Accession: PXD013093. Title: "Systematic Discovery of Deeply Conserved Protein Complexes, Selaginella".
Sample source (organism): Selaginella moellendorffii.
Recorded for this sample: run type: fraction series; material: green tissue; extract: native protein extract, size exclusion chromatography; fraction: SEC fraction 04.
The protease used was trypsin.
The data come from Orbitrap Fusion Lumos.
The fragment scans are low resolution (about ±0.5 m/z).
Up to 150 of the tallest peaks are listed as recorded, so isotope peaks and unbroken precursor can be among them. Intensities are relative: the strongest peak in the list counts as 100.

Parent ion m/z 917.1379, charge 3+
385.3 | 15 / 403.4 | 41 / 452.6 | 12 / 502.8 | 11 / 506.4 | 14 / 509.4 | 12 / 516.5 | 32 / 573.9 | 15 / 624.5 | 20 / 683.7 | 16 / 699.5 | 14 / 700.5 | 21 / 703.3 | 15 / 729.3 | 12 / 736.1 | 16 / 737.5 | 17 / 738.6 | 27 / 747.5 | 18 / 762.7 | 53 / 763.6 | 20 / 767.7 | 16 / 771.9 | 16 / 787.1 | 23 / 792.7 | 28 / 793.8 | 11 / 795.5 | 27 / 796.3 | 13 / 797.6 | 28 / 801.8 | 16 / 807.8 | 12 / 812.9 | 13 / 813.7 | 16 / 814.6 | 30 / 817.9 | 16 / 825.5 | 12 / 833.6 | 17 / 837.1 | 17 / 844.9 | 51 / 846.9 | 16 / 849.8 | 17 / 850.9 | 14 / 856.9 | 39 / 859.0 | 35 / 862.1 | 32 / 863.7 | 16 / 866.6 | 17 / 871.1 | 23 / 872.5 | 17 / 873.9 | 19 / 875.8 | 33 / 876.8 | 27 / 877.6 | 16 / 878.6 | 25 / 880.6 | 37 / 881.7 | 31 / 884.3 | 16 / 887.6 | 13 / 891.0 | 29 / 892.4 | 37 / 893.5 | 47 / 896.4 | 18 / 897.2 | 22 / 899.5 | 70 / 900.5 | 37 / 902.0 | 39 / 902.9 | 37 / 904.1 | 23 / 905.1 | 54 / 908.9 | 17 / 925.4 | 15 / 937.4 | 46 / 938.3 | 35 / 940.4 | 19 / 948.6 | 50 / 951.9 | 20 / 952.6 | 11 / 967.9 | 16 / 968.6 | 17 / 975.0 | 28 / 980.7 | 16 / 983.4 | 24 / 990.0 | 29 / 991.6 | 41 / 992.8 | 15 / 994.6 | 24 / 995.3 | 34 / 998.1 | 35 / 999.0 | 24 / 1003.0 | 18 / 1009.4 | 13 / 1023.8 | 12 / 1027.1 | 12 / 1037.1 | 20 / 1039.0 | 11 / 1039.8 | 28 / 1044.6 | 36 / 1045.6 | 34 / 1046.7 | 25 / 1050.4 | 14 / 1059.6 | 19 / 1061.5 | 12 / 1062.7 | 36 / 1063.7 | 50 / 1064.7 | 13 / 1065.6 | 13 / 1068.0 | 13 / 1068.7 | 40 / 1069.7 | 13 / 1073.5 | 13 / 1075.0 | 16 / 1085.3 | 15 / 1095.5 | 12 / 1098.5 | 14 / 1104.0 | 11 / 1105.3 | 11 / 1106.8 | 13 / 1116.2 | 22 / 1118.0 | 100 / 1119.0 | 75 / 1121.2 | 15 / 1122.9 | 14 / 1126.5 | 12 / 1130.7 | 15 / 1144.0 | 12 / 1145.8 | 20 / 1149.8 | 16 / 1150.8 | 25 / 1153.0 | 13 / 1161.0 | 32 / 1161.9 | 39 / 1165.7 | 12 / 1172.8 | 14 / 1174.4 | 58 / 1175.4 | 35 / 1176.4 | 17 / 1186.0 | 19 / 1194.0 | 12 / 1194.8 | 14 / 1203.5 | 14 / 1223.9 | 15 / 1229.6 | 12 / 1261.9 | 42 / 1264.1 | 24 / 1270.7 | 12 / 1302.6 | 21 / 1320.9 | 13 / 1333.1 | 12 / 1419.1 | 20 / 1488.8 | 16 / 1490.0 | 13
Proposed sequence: ITFQGEADEAPDTITGDIIFVLQQK
Chance of being right: 99%
Modifications: none
Elemental formula: C123H193N29O42
Share of listed intensity explained: 20%
Bonds covered: 13 of 24
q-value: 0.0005
From protein: DnaJ-like protein (SELMODRAFT_149573, D8RCY9)
Species: Selaginella moellendorffii
Residues whose order the peaks leave open: I1-F3, G5-A7, D8-E9, T13-I14, G16-I18, F20-V21, Q23-K25
Annotated peaks: y3 = 403.4 | y4 = 516.5 | y6 = 762.7 | y7 = 875.8 | y10 = 1161.0 | y11 = 1261.9 | y13(2+) = 738.6 | y14(2+) = 796.3 | y15(2+) = 844.9 | y21(2+) = 1130.7 | y22(2+) = 1194.8 | b7 = 747.5 | b9 = 991.6 | b10 = 1062.7 | b14 = 1488.8 | b15(2+) = 795.5 | b19(2+) = 994.6 | b21(2+) = 1118.0 | b22(2+) = 1174.4 | y6 isotope = 763.6